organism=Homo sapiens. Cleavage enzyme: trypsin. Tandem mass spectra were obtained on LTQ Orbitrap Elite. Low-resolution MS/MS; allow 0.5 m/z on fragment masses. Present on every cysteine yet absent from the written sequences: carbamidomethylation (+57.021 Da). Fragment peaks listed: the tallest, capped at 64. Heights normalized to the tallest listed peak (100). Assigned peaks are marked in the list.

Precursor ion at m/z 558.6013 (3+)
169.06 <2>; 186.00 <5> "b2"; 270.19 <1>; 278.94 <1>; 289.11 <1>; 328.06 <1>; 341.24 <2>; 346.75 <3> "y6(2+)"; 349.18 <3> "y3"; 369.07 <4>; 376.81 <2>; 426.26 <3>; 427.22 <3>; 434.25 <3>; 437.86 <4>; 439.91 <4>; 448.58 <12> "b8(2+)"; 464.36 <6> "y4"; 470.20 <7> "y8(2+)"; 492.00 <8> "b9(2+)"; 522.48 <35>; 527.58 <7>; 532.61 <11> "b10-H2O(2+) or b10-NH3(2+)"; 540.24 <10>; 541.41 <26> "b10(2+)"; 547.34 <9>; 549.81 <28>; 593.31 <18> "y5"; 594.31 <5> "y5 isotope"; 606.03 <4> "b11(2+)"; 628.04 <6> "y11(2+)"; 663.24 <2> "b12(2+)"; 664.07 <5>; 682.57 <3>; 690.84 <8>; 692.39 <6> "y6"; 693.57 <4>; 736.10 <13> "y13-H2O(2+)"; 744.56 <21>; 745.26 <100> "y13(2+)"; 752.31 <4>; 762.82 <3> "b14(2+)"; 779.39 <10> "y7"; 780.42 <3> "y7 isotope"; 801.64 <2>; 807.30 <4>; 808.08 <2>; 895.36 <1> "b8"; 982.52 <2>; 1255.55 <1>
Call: ANPHPFACSVEDPTK[Label:2H(4)] (confidence 0.99)
Modifications: a SILAC label on K15
Chemical formula: C72H104[2H]4N20O24S
Calculated monoisotopic mass: 1672.7817 Da
Mass error: +0.2 ppm
Share of listed intensity explained: 59%
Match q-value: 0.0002
Organism: Homo sapiens
Measured neutral mass: 1672.782 Da
Order taken from the database: A1-N2, P3-H4, P5-A7, P13-T14